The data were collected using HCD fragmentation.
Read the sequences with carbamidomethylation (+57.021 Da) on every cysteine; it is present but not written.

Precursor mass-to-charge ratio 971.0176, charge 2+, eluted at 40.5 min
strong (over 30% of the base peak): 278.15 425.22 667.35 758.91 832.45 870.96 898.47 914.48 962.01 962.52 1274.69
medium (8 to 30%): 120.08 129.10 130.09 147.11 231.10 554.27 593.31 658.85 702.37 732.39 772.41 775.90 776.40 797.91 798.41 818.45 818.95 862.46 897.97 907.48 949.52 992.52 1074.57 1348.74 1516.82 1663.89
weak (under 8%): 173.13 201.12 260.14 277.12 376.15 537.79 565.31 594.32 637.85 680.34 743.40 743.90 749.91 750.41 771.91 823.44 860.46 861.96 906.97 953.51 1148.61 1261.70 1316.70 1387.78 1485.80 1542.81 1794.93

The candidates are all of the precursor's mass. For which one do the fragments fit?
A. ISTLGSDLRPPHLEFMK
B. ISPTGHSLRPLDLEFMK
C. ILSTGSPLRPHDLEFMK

The answer is B. Matching the b and y ions to the spectrum gives 17 for A, 28 for B and 15 for C.

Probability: 99%
Identified fragments:
imm(F) 120.08
y(1)-H2O+ 129.10
y(1)-NH3+ 130.09
y(1)+ 147.11
a(2)+ 173.13
b(2)+ 201.12
y(2)-H2O+ 260.14
internal EF 277.12
y(2)+ 278.15
y(3)+ 425.22
y(4)+ 554.27
a(6)+ 565.31
b(6)+ 593.31
b(12)++ 637.85
y(5)+ 667.35
b(7)+ 680.34
y(12)++ 743.40
y(12)++ 13C 743.90
b(14)-H2O++ 749.91
b(14)++ 758.91
y(13)++ 771.91
y(13)++ 13C 772.41
b(15)-H2O++ 823.44
b(15)++ 832.45
y(15)-H2O++ 861.96
y(15)-NH3++ 862.46
y(15)++ 870.96
b(16)++ 897.97
b(16)++ 13C 898.47
y(16)++ 914.48
b(9)+ 949.52
prec-H2O++ 962.01
prec-NH3++ 962.52
y(8)+ 992.52
y(9)+ 1148.61
y(10)+ 1261.70
b(12)+ 1274.69
y(11)+ 1348.74
b(13)+ 1387.78
y(12)+ 1485.80
b(14)+ 1516.82
y(13)+ 1542.81
b(15)+ 1663.89
b(16)+ 1794.93